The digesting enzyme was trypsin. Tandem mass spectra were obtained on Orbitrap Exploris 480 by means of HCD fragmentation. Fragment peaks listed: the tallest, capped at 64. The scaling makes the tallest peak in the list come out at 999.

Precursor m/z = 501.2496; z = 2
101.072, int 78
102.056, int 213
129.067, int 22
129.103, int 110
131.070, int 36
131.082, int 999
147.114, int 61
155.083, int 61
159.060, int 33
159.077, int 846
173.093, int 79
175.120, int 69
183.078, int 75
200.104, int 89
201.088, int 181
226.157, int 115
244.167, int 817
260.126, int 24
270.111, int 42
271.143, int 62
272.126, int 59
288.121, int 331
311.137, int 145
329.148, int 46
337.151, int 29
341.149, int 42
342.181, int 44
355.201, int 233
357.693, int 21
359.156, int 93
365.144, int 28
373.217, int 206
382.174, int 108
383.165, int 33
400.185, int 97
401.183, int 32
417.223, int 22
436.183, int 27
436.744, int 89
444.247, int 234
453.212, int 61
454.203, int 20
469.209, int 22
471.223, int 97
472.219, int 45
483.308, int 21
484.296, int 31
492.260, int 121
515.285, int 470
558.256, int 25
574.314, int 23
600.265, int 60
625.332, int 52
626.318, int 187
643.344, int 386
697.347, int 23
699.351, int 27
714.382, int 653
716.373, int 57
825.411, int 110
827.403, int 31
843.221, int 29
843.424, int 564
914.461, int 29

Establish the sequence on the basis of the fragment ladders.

With m/z 501.2496 and charge 2+, the precursor has a neutral mass of 1000.485 Da.

y-ion series, C-terminus onward, starting at 19.018 (water plus a proton):
y1 147.114: +128.096 = K
y2 244.167: +97.053 = P
y4 444.247: +200.080 = a gap that may be A + E, or C + P (this step gives no order)
y5 515.285: +71.038 = A
y6 643.344: +128.059 = Q
y7 714.382: +71.038 = A
y8 843.424: +129.042 = E
y9 914.461: +71.037 = A
Between the last y ion and the whole peptide (MH+): 87.03 = S

b ions in order from the N-terminus, measured from a proton (1.007):
b2 159.077: +158.070 = a gap that may be A + S, or G + T (this step gives no order)
b3 288.121: +129.044 = E
b4 359.156: +71.035 = A
b6 558.256: +199.100 = a gap that may be A + Q (this step gives no order)

Putting the steps together: SAEAQA[gap 200.080]PK. This is not a full sequence.

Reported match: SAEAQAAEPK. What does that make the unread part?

Gap 200.080 -> AE (200.080)
Its calculated mass is 1000.483 Da, and the precursor gives 1000.485.

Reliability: 0.99
Peak identities: 147.11: y1; 244.17: y2; 444.25: y4; 515.29: y5; 643.34: y6; 714.38: y7; 357.69: y7 2+; 843.42: y8; 914.46: y9; 159.08: b2; 288.12: b3; 359.16: b4; 558.26: b6; 129.10: y1-H2O; 226.16: y2-H2O; 355.20: y3-H2O; 625.33: y6-H2O; 626.32: y6-NH3; 825.41: y8-H2O; 270.11: b3-H2O; 341.15: b4-H2O; 469.21: b5-H2O; 131.08: a2; 260.13: a3; 173.09: internal AE-CO; 183.08: internal AE-H2O; 200.10: internal AQ; 201.09: internal AE; 271.14: internal AQA; 272.13: internal AEA; 311.14: internal EAQ-H2O; 329.15: internal EAQ; 342.18: internal AQAA; 400.19: internal AEAQ; 101.07: Imm-Q; 102.06: Imm-E